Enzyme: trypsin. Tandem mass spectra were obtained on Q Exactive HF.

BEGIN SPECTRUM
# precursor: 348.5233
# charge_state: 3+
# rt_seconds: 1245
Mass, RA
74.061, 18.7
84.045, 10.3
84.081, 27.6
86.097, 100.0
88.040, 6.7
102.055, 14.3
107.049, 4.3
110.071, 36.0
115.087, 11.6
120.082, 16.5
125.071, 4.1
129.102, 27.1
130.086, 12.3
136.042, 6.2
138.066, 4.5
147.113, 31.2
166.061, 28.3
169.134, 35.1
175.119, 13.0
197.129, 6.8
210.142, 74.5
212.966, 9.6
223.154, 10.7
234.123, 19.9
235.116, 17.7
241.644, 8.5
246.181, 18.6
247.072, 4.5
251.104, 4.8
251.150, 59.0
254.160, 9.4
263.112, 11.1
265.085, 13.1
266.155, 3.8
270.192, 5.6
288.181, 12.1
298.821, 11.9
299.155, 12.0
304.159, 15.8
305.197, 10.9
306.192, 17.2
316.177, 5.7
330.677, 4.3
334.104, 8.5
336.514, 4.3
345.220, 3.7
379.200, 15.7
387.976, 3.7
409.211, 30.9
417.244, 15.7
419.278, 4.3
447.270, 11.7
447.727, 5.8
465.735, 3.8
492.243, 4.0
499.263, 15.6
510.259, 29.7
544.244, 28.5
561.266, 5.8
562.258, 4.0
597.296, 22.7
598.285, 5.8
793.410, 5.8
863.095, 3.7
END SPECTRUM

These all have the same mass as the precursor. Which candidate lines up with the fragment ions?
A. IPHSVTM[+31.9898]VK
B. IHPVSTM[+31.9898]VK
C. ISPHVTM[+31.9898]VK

B fits best. Tally of matched b and y ions: 6 for A, 10 for B and 6 for C.

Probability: 90%
Assignments: 86.097 = imm. L/I, 251.150 = b2, 110.071 = imm. H, 169.134 = PV-CO internal, 147.113 = y1, 409.211 = y3, 510.259 = y4, 84.081 = imm. K-NH3, 129.102 = y1-H2O, 597.296 = y5, 74.061 = y1++, 246.181 = y2, 265.085 = TM[+31.9898] internal, 130.086 = y1-NH3, 447.270 = b4, 223.154 = a2, 197.129 = PV internal, 793.410 = y7, 419.278 = a4, 492.243 = y4-H2O, 465.735 = y8++